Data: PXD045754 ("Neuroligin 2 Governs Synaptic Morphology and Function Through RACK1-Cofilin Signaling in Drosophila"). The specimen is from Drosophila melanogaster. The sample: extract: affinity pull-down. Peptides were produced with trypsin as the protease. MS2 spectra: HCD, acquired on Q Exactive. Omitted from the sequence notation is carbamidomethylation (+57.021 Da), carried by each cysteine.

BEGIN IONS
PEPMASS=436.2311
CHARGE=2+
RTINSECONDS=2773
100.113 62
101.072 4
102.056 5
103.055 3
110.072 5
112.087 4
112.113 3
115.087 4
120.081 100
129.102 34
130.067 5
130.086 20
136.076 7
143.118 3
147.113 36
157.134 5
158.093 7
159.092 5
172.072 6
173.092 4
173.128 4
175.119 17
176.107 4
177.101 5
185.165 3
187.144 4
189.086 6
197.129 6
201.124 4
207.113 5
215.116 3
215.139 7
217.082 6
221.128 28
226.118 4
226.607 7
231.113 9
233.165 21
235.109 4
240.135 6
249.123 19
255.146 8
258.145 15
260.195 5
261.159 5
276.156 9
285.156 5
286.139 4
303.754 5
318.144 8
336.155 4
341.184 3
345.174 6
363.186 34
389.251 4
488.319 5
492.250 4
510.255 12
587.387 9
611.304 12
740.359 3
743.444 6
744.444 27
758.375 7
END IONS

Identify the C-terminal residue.
Lysine, symbol K.

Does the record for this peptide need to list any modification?
None.

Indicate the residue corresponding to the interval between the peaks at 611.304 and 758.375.
With a residue mass of 147.068, phenylalanine (F) matches the gap of 147.071.

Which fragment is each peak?
147.113: y1 +K, 276.156: y2 +E, 363.186: y3 +S, 510.255: y4 +F, 611.304: y5 +T, 758.375: y6 +F, 261.159: b2 +IF, 129.102: y1-H2O, 130.086: y1-NH3, 258.145: y2-H2O, 345.174: y3-H2O, 492.250: y4-H2O, 740.359: y6-H2O, 233.165: a2, 189.086: int SE-CO, 207.113: int FS-CO, 217.082: int SE, 221.128: int FT-CO, 231.113: int FT-H2O, 235.109: int FS, 249.123: int FT, 318.144: int TFS-H2O, 336.155: int TFS, 102.056: Imm-E, 120.081: Imm-F

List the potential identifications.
{"IFTFSEK": "confident, 99%"}